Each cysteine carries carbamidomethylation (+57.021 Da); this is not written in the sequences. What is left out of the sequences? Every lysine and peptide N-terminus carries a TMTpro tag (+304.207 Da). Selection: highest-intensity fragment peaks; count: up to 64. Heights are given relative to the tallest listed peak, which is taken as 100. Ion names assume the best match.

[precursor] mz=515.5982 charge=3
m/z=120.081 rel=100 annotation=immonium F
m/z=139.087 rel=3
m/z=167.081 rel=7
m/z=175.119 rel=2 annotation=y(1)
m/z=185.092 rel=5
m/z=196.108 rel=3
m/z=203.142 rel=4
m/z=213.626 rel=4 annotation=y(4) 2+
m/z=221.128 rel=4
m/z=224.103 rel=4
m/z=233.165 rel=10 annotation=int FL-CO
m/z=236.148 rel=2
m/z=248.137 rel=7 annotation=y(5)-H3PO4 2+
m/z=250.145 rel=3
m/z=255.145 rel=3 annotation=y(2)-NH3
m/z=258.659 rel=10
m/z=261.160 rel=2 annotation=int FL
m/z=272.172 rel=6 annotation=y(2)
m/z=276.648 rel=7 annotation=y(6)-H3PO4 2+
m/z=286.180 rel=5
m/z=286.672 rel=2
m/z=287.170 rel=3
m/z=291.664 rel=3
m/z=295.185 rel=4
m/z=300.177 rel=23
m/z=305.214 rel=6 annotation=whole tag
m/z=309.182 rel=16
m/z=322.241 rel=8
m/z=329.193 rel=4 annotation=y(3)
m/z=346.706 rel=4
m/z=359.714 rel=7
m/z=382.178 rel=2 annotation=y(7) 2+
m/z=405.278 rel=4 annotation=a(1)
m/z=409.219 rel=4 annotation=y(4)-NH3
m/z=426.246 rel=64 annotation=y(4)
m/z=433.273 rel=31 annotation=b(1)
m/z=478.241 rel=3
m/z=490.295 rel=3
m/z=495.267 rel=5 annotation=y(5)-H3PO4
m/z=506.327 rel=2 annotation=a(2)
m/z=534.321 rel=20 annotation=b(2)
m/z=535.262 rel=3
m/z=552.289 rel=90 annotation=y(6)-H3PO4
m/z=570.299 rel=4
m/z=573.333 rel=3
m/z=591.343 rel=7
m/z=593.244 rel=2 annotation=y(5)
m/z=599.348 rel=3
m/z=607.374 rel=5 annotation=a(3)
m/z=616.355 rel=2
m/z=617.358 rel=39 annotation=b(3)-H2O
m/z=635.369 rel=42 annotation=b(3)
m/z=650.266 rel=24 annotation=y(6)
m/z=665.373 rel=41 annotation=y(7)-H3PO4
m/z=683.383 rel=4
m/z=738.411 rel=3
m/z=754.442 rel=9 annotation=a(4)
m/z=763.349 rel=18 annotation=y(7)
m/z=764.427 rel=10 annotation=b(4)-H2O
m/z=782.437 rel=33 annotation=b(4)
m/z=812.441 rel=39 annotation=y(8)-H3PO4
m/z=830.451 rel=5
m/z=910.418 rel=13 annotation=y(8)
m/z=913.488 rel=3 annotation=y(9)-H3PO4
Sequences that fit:
1. QTTFLGS(ph)PGPR [confident]
PTMs: phosphorylation on S7 | Calculated monoisotopic mass: 1543.7720 Da | Share of listed intensity explained: 80% | Bonds covered: 10 of 10 | Protein match: Oxysterol-binding protein-related protein 5 (OSBPL5, Q9H0X9) | Protein's organism: Homo sapiens | Residues whose order the peaks leave open: none

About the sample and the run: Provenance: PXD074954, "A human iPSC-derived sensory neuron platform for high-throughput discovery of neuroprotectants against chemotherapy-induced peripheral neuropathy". Species: Homo sapiens. Sample conditions: run type: fraction series; extract: Fe-NTA phosphopeptide enrichment; fraction: 12. The digest was prepared with trypsin. Acquisition: HCD on Orbitrap Ascend.